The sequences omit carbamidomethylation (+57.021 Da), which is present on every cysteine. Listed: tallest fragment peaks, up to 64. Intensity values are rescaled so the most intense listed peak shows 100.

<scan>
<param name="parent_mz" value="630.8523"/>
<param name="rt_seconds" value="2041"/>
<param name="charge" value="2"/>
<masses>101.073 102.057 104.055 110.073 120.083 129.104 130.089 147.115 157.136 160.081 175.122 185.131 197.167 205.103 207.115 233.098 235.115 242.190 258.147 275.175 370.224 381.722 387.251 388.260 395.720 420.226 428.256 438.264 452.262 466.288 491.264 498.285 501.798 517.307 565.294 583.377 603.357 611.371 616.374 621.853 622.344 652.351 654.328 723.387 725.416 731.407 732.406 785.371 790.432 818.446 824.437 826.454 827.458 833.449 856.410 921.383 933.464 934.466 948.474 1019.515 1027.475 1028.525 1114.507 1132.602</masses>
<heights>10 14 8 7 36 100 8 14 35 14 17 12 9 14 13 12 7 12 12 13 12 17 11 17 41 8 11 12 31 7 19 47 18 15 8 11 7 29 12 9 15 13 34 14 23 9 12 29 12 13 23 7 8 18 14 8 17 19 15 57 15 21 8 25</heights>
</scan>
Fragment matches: 102.06 [Imm-E] | 175.12 [y1+] | 242.19 [b2+] | 428.26 [b4+] | 603.36 [y5+] | 621.85 [prec-H2O++] | 622.34 [prec-NH3++] | 732.41 [y6+] | 833.45 [y7+] | 948.47 [y8+] | 1019.52 [y9+] | 1132.60 [y10+]
Best match: KLADTEEVSIR
Match probability: 85%
Modified residues: none; Chemical formula: C53H93N15O20; Calculated mass: 1259.6721 Da; Precursor error: +14.2 ppm; Intensity explained: 19%
Looks chimeric with: RVNQLNTEDSDVELQK (3+), giving 147.12 [y1+] | 275.18 [y2+] | 370.22 [b3+] | 388.26 [y3+] | 498.29 [b4+] | 517.31 [y4+] | 611.37 [b5+] | 616.37 [y5+] | 725.42 [b6+] | 731.41 [y6+] | 933.46 [y8+]

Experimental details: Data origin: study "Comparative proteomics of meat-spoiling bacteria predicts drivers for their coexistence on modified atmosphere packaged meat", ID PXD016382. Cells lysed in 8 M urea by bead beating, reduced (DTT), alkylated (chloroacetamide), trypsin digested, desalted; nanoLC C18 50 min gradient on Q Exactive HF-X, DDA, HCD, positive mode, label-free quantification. Conditions of this sample: material: bacterial cells; medium: meat simulation medium; time: exponential growth phase. Digested with trypsin. The instrument in this experiment was Q Exactive HF-X; ions were fragmented by HCD.